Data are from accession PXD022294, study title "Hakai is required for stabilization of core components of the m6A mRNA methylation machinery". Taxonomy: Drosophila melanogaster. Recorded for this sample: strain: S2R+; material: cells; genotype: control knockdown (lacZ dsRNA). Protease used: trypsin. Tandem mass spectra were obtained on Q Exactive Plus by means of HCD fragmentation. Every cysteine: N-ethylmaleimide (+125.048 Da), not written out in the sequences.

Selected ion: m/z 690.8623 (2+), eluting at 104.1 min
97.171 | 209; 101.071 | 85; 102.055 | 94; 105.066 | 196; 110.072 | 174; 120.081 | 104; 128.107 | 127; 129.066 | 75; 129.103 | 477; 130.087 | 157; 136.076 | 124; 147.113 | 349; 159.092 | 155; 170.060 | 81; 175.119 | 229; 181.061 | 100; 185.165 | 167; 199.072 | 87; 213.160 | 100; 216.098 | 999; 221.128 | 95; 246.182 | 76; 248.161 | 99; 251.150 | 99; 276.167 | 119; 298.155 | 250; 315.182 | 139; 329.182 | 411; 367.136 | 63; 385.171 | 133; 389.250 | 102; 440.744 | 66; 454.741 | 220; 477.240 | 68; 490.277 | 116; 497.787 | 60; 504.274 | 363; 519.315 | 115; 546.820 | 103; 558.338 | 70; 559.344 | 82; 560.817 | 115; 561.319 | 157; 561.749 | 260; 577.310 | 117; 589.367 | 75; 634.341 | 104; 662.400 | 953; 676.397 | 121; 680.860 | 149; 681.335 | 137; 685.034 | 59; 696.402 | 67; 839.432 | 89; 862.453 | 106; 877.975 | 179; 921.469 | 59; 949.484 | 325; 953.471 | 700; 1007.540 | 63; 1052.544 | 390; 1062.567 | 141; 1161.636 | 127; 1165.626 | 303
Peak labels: 101.07: immonium Q, 175.12: y1, 199.07: b2-NH3, 216.10: b2, 276.17: y2, 329.18: b3, 389.25: y3, 477.24: y8(2+), 589.37: y5, 676.40: y6, 839.43: y7, 953.47: y8, 1052.54: y9, 1165.63: y10
Rank 1: SQLVNM[Dioxidation]STVLTR (fairly confident)
Modified residues: dioxidation on M6
Monoisotopic mass: 1379.7079 Da
Precursor error: +1.6 ppm
Backbone bonds with an ion: 9 of 11
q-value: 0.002
Protein match: Eukaryotic translation initiation factor 3 subunit A (eIF3a, Q9VN25)
Protein positions: 524-535
Species: Drosophila melanogaster